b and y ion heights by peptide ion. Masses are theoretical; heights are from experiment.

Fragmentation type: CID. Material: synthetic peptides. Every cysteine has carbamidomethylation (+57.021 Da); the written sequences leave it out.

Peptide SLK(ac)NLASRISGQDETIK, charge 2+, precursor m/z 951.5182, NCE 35
1412.749/100 "b13",
1025.610/53 "b9",
1112.642/49 "b10",
912.526/42 "b8",
1297.722/36 "b12",
877.426/33 "y8",
490.287/31 "y4",
1541.792/31 "b14",
1642.839/25 "b15",
790.394/24 "y7",
851.460/23 "y15(2+)",
1755.924/23 "b16",
1304.680/18 "y12",
1233.643/17 "y11",
1169.664/14 "b11",
605.314/13 "y5",
361.245/12 "y3",
990.510/12 "y9",
878.465/11 "b16(2+)",
1531.807/10 "y14",
371.229/9 "b3",
598.356/9 "b5",
766.407/8 "y14(2+)",
821.923/8 "b15(2+)",
771.400/7 "b14(2+)",
1146.611/7 "y10",
709.386/6 "y13(2+)",
908.002/6 "y16(2+)",
1417.765/6 "y13",
485.272/5 "b4",
733.373/5 "y6",
513.309/4 "b9(2+)",
649.365/4 "b12(2+)",
652.844/4 "y12(2+)",
669.393/4 "b6",
756.425/4 "b7",
439.217/3 "y8(2+)",
706.878/3 "b13(2+)",
456.767/2 "b8(2+)",
495.759/2 "y9(2+)",
617.325/2 "y11(2+)",
556.825/1 "b10(2+)",
573.809/1 "y10(2+)",
585.336/1 "b11(2+)",
1701.913/1 "y15"

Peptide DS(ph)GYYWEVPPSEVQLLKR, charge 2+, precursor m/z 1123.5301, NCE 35
1166.689/100 "y10",
1069.636/63 "y9",
1080.371/20 "b8",
981.303/10 "b7",
1066.017/10 "y17(2+)",
1265.758/8 "y11",
666.181/3 "b5",
756.509/3 "y6",
852.260/3 "b6",
982.517/3 "y16(2+)",
1394.800/3 "y12",
503.117/1 "b4",
657.441/1 "y5",
972.584/1 "y8",
1036.474/1 "b17(2+)",
1580.880/1 "y13"

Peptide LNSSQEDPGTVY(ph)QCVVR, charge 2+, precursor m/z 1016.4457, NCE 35
1258.565/100 "y10",
774.326/49 "b7",
904.375/35 "y6",
1373.592/16 "y11",
1128.517/13 "b11",
902.882/9 "y15(2+)",
1003.443/8 "y7",
661.345/7 "y5",
1161.512/7 "y9",
659.299/5 "b6",
1104.491/5 "y8",
530.257/4 "b5",
533.286/4 "y4",
859.366/4 "y14(2+)",
1502.635/4 "y12",
928.401/3 "b9",
1029.448/3 "b10",
373.256/2 "y3",
629.786/2 "y10(2+)",
959.904/2 "y16(2+)",
1371.546/2 "b12",
1499.605/2 "b13",
1857.772/2 "b16",
815.850/1 "y13(2+)",
1758.704/1 "b15"

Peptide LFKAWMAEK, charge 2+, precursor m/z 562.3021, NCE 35
432.226/100 "y7(2+)",
735.349/88 "y6",
863.444/64 "y7",
664.312/44 "y5",
460.292/28 "b4",
977.491/13 "b8",
261.160/12 "b2",
389.255/11 "b3",
478.233/10 "y4",
347.193/8 "y3",
276.155/7 "y2",
646.371/7 "b5",
777.412/7 "b6",
848.449/7 "b7",
489.249/5 "b8(2+)",
1010.513/5 "y8",
332.660/1 "y5(2+)"

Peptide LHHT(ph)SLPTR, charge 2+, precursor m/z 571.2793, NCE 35
251.150/100 "b2",
891.408/90 "y7",
514.737/64 "y8(2+)",
373.219/63 "y3",
446.208/39 "y7(2+)",
656.255/34 "b5",
769.339/32 "b6",
388.209/28 "b3",
486.303/24 "y4",
484.223/13 "b8(2+)",
754.349/11 "y6",
175.119/10 "y1",
967.440/5 "b8",
328.631/4 "b5(2+)",
385.173/4 "b6(2+)",
433.700/4 "b7(2+)",
276.167/2 "y2",
287.171/2 "y5(2+)",
866.392/2 "b7",
243.655/1 "y4(2+)"

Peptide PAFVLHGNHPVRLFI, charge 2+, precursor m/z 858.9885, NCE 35
793.441/100 "b14(2+)",
744.477/67 "y6",
1052.600/49 "y9",
973.500/40 "b9",
1189.659/39 "y10",
719.907/34 "b13(2+)",
663.365/27 "b12(2+)",
665.377/26 "b6",
836.441/20 "b8",
774.944/18 "y13(2+)",
881.536/14 "y7",
1302.743/14 "y11",
415.234/12 "b4",
595.333/11 "y10(2+)",
548.355/10 "y4",
651.875/10 "y11(2+)",
810.462/10 "y14(2+)",
1169.621/10 "b11",
316.166/8 "b3",
528.318/8 "b5",
701.409/8 "y12(2+)",
995.578/8 "y8",
722.398/6 "b7",
585.314/4 "b11(2+)",
1401.811/4 "y12",
647.424/3 "y5",
441.271/2 "y7(2+)",
418.724/1 "b8(2+)",
535.780/1 "b10(2+)",
1070.553/1 "b10",
1548.880/1 "y13"

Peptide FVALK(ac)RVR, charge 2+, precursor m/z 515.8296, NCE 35
856.540/100 "b7",
247.144/99 "b2",
392.761/96 "y6(2+)",
175.119/76 "y1",
318.181/76 "b3",
757.472/69 "b6",
784.515/61 "y6",
713.478/41 "y5",
274.187/40 "y2",
442.295/39 "y7(2+)",
883.584/31 "y7",
600.394/29 "y4",
430.288/27 "y3",
357.243/26 "y5(2+)",
431.265/19 "b4",
601.371/17 "b5",
428.774/9 "b7(2+)",
301.189/7 "b5(2+)",
379.240/5 "b6(2+)"